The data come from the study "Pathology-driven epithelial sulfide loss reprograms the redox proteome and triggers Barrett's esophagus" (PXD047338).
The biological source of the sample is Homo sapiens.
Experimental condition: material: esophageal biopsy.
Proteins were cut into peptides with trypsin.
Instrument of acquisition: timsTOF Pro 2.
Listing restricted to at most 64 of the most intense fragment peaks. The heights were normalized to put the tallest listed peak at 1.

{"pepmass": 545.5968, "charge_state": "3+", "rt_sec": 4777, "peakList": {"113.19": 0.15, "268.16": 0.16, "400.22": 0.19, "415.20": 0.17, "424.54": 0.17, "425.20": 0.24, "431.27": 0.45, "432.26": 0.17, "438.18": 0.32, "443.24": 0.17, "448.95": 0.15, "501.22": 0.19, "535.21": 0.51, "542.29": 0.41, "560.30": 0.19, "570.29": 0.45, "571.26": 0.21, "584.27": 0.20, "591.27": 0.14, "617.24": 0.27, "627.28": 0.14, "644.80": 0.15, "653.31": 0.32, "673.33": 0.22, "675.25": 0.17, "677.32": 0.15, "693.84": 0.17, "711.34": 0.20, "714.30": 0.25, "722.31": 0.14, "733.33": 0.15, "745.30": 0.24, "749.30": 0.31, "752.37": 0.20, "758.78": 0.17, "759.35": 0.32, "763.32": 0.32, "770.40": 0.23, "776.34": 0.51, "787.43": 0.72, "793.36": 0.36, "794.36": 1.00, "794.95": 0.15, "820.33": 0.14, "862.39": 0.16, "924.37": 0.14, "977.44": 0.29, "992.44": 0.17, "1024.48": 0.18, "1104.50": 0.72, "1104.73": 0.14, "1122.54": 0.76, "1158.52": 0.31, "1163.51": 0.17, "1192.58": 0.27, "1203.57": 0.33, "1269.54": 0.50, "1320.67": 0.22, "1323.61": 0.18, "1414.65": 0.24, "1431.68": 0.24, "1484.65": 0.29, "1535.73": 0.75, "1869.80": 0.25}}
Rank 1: VNVEAPDVNLEGLGGK + an aluminium ion in place of three protons (+23.958 Da) (site open), probability 90%
Protein's organism: Homo sapiens
Peak identities: {"431.27": "y5", "560.30": "y6", "787.43": "y8", "1122.54": "y11", "711.34": "y14²⁺", "1535.73": "y15", "749.30": "b7", "1431.68": "b14", "542.29": "y6-H2O", "770.40": "y8-NH3", "653.31": "y13-NH3²⁺", "425.20": "b4-NH3", "1414.65": "b14-NH3"}